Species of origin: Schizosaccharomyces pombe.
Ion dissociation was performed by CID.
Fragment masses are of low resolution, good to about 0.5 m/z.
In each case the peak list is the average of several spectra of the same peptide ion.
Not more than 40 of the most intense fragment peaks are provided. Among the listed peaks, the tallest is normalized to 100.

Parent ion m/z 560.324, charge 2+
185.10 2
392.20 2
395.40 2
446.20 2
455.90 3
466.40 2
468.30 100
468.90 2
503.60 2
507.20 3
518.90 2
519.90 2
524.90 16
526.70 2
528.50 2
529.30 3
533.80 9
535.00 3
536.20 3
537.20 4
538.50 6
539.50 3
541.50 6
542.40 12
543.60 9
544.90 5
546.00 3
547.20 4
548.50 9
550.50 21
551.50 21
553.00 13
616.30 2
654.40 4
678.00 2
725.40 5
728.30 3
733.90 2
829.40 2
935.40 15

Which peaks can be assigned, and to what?
392.20 = y4; 654.40 = y6; 725.40 = y7; 935.40 = y9; 468.30 = y9(2+); 185.10 = b2; 466.40 = b5; 728.30 = b7; 829.40 = b8; 537.20 = y5-H2O; 547.20 = b6-H2O

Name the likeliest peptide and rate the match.
LAPIAVYTSGK [99%]